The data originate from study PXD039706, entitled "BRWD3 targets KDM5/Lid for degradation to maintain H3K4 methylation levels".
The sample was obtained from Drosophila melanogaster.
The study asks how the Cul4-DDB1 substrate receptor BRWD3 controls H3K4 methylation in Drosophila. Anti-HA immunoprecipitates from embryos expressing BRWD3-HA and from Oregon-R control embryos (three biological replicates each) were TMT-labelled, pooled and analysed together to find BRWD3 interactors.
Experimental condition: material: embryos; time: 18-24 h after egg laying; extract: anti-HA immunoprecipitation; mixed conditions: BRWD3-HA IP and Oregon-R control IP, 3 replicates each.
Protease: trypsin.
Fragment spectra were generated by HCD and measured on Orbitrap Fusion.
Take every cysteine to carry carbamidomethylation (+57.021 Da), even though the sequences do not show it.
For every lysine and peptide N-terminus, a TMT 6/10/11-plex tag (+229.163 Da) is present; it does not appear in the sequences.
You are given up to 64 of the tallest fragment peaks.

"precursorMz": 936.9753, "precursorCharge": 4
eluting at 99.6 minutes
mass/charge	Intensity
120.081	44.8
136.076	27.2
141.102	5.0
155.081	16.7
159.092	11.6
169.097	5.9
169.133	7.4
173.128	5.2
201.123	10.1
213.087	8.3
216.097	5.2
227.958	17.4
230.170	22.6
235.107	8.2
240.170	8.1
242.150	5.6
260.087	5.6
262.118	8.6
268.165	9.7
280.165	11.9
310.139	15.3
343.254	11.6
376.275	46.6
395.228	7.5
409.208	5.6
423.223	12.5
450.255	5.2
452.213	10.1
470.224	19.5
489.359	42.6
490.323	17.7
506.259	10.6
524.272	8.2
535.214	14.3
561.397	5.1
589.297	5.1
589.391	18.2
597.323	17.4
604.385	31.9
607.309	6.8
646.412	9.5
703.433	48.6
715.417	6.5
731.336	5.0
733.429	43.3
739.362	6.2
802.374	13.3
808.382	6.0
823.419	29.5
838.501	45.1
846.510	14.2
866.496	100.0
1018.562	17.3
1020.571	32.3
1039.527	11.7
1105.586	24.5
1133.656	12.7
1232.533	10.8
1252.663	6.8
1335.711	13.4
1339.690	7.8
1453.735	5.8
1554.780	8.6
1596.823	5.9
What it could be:
1. LFVGGYPGISDFNAPPDLTTNSFSGDIEDLK, probability 90%
Precursor error: -6.8 ppm
Observed mass: 3743.872 Da
Residues the ladder does not order: P7-G8, S10-D11, F12-N13, P15-T19, G25-D26
Fragment matches:
| m/z | ion |
|---|---|
| 866.496 | b6+ |
| 703.433 | b5+ |
| 376.275 | y1+ |
| 838.501 | a6+ |
| 120.081 | F immonium |
| 733.429 | y4+ |
| 489.359 | y2+ |
| 1020.571 | b8+ |
| 604.385 | y3+ |
| 136.076 | Y immonium |
| 1105.586 | y8+ |
| 230.170 | tag ion |
| 470.224 | internal-PGISD |
| 589.391 | b3+ |
| 490.323 | b2+ |
| 1018.562 | y7+ |
| 155.081 | internal-PG |
| 310.139 | internal-PPD |
| 846.510 | y5+ |
| 1335.711 | b11+ |
| 1133.656 | b9+ |
| 423.223 | internal-PPDL |
| 1039.527 | y17++ |
| 343.254 | b1+ |
| 201.123 | internal-IS |
| 268.165 | internal-PGI |
| 646.412 | b4+ |
| 262.118 | internal-FN |
| 1554.780 | y12+ |
| 213.087 | internal-PD |
| 524.272 | internal-PPDLT |
| 235.107 | internal-SF |
| 1339.690 | y10+ |
| 1252.663 | y9+ |
| 715.417 | y4-H2O+ |
| 1596.823 | b13+ |
| 169.097 | internal-AP |
| 1453.735 | y11+ |
| 260.087 | internal-SGD |
| 173.128 | internal-IS-CO |
| 216.097 | internal-TN |
| 561.397 | a3+ |
| 141.102 | internal-AP-CO |